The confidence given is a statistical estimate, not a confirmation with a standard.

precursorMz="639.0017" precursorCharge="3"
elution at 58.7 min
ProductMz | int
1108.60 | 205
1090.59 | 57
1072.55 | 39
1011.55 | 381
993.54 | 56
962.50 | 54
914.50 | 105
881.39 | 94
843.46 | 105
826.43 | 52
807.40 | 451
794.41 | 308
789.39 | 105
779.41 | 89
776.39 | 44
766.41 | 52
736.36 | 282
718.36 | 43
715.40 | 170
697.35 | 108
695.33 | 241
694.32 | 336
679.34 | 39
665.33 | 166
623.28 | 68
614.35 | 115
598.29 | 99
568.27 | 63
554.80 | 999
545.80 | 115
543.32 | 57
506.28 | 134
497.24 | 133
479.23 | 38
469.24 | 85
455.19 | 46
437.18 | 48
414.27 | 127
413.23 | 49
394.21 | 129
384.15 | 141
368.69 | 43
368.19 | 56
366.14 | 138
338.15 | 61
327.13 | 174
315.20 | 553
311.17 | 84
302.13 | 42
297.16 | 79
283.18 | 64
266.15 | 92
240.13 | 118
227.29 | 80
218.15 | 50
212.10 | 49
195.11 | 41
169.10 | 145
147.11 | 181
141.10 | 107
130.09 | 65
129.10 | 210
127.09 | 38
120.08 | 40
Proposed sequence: GPGGDIPAAAPPAQTAEVPAK - 99%
Formula: C84H135N23O28
Calculated mass: 1913.9847 Da
Precursor error: -0.7 ppm
Matched intensity: 78%
Backbone bonds with an ion: 16 of 20
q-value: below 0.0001
Organism: Arabidopsis thaliana
Measured neutral mass: 1913.983 Da
Assignments:
y1+ +K 147.11
y2+ +A 218.15
y3+ +P 315.20
y4+ +V 414.27
y5+ +E 543.32
y6+ +A 614.35
y7+ +T 715.40
y8+ +Q 843.46
y9+ +A 914.50
y10+ +P 1011.55
y10++ 506.28
y11+ +P 1108.60
y11++ 554.80
b3+ +GPG 212.10
b5+ +GD 384.15
b6+ +I 497.24
b8+ +PA 665.33
b9+ +A 736.36
b10+ +A 807.40
b13+ +PPA 1072.55
y1-H2O+ 129.10
y1-NH3+ 130.09
y8-NH3+ 826.43
y8-H2O++ 413.23
y10-H2O+ 993.54
y11-H2O+ 1090.59
y11-H2O++ 545.80
b5-H2O+ 366.14
b6-H2O+ 479.23
b9-H2O+ 718.36
b10-H2O+ 789.39
a2+ 127.09
a6+ 469.24
a10+ 779.41
int PA-CO 141.10
int PA 169.10
int PP 195.11
int PAA 240.13
int APP 266.15
int PAQ 297.16
int TAE 302.13
int PAAA 311.17
int PGGD 327.13
int PPAQ 394.21
int PAQTAE 598.29

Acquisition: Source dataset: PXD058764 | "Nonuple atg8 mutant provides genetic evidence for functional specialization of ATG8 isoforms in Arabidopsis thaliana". Origin (species): Arabidopsis thaliana. Sample details: strain: Col-0; material: seedlings, 7-day-old; extract: streptavidin pull-down of biotinylated proteins, on-bead trypsin digest. The digesting enzyme was trypsin. The mass spectrometer used was Orbitrap Exploris 480, with HCD as the fragmentation method.